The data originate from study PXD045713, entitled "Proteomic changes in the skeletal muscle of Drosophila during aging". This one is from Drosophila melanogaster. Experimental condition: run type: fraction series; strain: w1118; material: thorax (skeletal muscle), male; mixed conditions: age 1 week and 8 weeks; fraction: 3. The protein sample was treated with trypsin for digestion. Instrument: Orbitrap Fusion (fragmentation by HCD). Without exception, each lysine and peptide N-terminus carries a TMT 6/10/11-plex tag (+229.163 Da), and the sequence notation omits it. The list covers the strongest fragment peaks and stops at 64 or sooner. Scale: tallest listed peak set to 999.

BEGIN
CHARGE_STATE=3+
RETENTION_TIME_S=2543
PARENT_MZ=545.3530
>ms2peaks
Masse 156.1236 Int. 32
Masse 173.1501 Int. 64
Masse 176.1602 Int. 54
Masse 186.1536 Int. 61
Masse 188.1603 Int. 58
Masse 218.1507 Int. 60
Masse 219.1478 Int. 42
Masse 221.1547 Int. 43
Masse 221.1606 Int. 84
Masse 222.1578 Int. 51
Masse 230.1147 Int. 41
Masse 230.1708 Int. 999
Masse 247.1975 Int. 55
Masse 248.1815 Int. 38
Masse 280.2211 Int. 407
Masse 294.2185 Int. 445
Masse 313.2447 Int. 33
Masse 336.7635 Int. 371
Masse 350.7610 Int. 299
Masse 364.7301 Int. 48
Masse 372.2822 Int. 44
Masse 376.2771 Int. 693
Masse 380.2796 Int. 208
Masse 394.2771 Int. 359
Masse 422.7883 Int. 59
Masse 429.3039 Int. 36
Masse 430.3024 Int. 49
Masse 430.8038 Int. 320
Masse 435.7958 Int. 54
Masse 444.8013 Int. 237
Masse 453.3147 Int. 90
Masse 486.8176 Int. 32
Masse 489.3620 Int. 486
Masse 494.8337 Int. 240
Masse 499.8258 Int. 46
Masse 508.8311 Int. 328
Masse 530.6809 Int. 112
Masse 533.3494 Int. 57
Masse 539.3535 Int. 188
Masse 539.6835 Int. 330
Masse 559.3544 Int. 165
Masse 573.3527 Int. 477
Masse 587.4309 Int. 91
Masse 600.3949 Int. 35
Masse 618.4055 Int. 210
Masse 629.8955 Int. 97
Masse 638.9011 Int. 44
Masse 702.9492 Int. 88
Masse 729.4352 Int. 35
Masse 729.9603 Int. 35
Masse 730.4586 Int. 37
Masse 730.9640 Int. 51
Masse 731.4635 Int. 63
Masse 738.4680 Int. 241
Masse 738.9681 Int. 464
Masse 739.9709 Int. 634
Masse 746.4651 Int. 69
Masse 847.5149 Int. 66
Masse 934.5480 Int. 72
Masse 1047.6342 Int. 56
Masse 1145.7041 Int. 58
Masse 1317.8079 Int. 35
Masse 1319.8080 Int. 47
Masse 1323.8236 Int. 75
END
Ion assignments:
376.2771 y1+
489.3620 y2+
618.4055 y3+
746.4651 y4+
847.5149 y5+
934.5480 y6+
1047.6342 y7+
587.4309 b1+
294.2185 b1++
350.7610 b2++
394.2771 b3++
444.8013 b4++
508.8311 b5++
1145.7041 b6+
573.3527 b6++
629.8955 b7++
600.3949 y3-H2O+
729.4352 y4-NH3+
364.7301 y4-H2O++
435.7958 b4-H2O++
499.8258 b5-H2O++
539.3535 precursor-H2O+++
539.6835 precursor-NH3+++
230.1147 internal TQ
230.1708 intact tag
First choice: KLSTQEIK
Certainty: confident, 99%
Modifications: only the fixed ones | Calculated mass: 1633.0383 Da | Mass error: -0.7 ppm | Backbone bonds with an ion: 7 of 7 | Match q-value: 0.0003 | Protein: Cytochrome c oxidase subunit 4 (COX4, Q9VIQ8) | Position in protein: 85-92 | Organism: Drosophila melanogaster | Observed mass: 1633.037 Da